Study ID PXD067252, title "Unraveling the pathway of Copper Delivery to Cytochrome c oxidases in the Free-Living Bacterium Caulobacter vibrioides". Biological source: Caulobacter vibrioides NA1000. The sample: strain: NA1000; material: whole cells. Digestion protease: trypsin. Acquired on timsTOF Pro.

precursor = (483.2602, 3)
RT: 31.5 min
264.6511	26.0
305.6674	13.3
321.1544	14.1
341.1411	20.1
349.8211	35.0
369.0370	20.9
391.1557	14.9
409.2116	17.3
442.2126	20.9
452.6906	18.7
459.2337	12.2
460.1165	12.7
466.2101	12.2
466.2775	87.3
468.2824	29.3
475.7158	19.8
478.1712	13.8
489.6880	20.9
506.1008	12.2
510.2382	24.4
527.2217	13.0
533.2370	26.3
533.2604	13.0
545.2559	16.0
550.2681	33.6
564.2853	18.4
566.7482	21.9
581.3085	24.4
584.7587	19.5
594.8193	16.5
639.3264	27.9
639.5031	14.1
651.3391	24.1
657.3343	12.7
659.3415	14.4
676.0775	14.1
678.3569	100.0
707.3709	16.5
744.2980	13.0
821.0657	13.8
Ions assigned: 466.28 -> y3 +YRK | 581.31 -> y4 +D | 678.36 -> y5 +P | 657.33 -> b5 | 651.34 -> b10 2+ | 564.29 -> y4-NH3 | 594.82 -> y9-H2O 2+ | 659.34 -> y10-NH3 2+ | 639.33 -> b5-H2O
Suggested sequence: LQQTWLPDYRK, 0.99
Elemental formula: C67H102N18O18
Calculated monoisotopic mass: 1446.7619 Da
Share of listed intensity explained: 36%
Cleavages seen: 5 of 10
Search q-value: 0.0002
From protein: Glutamate racemase (murI, A0A0H3CCL4)
Measured neutral mass: 1446.759 Da